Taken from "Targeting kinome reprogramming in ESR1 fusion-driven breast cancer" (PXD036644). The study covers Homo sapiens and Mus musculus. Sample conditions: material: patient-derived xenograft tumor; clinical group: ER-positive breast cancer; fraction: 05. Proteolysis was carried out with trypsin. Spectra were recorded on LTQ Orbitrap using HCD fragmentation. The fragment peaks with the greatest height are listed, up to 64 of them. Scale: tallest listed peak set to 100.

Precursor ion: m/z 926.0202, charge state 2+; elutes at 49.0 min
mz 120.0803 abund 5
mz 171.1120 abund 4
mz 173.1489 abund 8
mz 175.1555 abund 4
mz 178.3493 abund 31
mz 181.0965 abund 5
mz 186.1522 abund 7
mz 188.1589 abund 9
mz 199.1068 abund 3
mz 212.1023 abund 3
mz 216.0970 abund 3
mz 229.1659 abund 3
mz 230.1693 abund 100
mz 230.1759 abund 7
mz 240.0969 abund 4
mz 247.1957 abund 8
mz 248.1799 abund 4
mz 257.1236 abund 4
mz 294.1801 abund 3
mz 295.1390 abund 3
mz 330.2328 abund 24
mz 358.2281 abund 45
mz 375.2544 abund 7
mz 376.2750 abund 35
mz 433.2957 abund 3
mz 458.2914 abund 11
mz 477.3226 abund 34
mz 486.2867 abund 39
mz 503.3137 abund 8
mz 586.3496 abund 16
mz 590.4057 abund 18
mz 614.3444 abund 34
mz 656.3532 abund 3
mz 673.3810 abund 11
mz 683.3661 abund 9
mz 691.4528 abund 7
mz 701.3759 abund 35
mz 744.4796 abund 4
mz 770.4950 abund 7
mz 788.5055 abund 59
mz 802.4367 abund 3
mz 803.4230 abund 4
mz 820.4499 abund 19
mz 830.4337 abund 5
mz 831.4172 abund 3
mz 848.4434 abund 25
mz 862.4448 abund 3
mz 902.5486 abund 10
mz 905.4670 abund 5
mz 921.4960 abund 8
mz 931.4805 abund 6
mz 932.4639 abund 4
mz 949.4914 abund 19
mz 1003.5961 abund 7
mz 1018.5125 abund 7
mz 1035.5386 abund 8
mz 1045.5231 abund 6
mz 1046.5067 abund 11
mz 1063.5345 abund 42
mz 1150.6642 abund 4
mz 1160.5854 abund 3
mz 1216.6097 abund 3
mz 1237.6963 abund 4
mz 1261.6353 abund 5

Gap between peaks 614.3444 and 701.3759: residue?
For a gap of 87.0315, the match is serine (S), with residue mass 87.0320.

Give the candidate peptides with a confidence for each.
(+229.16)-QQQSFTNPTLTK(+229.16) 99%

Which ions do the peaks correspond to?
immonium F at 120.0803, int. PT-CO at 171.1120, int. PT-H2O at 181.0965, int. PT at 199.1068, int. NP at 212.1023, int. QS at 216.0970, intact tag at 230.1693, int. QQ at 257.1236, a1 at 330.2328, b1 at 358.2281, y1 at 376.2750, a2 at 458.2914, y2 at 477.3226, b2 at 486.2867, a3 at 586.3496, y3 at 590.4057, b3 at 614.3444, a4 at 673.3810, b4-H2O at 683.3661, y4 at 691.4528, b4 at 701.3759, y5-H2O at 770.4950, y5 at 788.5055, a5 at 820.4499, b5-H2O at 830.4337, b5-NH3 at 831.4172, b5 at 848.4434, y6 at 902.5486, a6 at 921.4960, b6-H2O at 931.4805, b6-NH3 at 932.4639, b6 at 949.4914, y7 at 1003.5961, a7 at 1035.5386, b7-H2O at 1045.5231, b7-NH3 at 1046.5067, b7 at 1063.5345, y8 at 1150.6642, b8 at 1160.5854, y9 at 1237.6963, b9 at 1261.6353

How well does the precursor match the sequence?
The deviation from the calculated m/z of 926.0225 is -2.4 ppm.

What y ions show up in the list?
y1, y2, y3, y4, y5, y6, y7, y8 and y9.